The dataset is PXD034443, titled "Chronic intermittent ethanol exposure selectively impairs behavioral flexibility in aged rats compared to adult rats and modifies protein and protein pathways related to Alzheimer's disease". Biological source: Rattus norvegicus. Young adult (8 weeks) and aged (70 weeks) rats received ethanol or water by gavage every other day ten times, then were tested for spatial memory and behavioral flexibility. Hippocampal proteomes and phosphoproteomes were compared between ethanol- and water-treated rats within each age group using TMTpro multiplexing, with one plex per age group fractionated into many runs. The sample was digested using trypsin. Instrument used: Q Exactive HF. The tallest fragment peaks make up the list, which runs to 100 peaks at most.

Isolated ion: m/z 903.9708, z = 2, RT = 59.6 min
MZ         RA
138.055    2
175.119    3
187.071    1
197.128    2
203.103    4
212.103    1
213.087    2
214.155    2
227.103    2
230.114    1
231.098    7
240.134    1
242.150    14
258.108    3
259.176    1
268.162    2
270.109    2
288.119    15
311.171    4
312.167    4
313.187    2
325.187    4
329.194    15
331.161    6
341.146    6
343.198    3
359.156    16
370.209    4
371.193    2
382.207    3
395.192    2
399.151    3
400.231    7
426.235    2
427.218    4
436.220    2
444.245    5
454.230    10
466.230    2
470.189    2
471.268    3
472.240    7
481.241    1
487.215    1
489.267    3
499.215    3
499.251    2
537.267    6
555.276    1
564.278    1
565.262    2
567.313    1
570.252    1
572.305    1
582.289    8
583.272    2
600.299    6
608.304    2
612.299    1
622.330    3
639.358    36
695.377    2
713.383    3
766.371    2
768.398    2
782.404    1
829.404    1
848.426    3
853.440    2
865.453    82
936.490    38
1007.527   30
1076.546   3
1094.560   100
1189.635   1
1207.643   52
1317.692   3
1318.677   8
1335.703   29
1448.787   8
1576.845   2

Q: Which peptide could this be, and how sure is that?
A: TEGALQISAAPEPAAAPGR
Est. probability: 99%

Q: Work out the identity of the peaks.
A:
| m/z | ion |
|---|---|
| 175.119 | y1 |
| 187.071 | int(EG) |
| 203.103 | a2 |
| 212.103 | int(SAA-H2O) |
| 213.087 | b2-H2O |
| 214.155 | int(LQ-CO) |
| 227.103 | int(PE) |
| 230.114 | int(SAA) |
| 231.098 | b2 |
| 240.134 | int(AAP) |
| 242.150 | int(LQ) |
| 258.108 | int(EGA) |
| 270.109 | b3-H2O |
| 288.119 | b3 |
| 311.171 | int(PAAA) |
| 312.167 | y3-NH3 |
| 313.187 | int(ALQ) |
| 329.194 | y3 |
| 331.161 | a4 |
| 341.146 | b4-H2O |
| 343.198 | int(ISAA) |
| 359.156 | b4 |
| 370.209 | int(GALQ) |
| 371.193 | int(EGAL) |
| 395.192 | int(APEP) |
| 400.231 | y4 |
| 444.245 | a5 |
| 454.230 | b5-H2O |
| 466.230 | int(PEPAA) |
| 471.268 | y5 |
| 472.240 | b5 |
| 537.267 | int(PEPAAA) |
| 572.305 | a6 |
| 582.289 | b6-H2O |
| 583.272 | b6-NH3 |
| 600.299 | b6 |
| 622.330 | y7-NH3 |
| 639.358 | y7 |
| 695.377 | b7-H2O |
| 713.383 | b7 |
| 768.398 | y8 |
| 782.404 | b8-H2O |
| 848.426 | y9-NH3 |
| 853.440 | y18(2+) |
| 865.453 | y9 |
| 936.490 | y10 |
| 1007.527 | y11 |
| 1076.546 | y12-H2O |
| 1094.560 | y12 |
| 1189.635 | y13-H2O |
| 1207.643 | y13 |
| 1317.692 | y14-H2O |
| 1335.703 | y14 |
| 1448.787 | y15 |
| 1576.845 | y17 |

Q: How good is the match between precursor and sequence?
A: The error is -0.1 ppm, given a calculated m/z of 903.9709.

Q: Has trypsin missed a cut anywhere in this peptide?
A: No site was missed.

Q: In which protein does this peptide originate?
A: SH3 and multiple ankyrin repeat domains protein 2 (Shank2, Q9QX74), residues 980 to 998 (other genes whose proteins hold it: 1).

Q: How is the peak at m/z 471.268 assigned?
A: m/z 471.268 is due to y5, that is, the last 5 residues (AAPGR), charge 1+.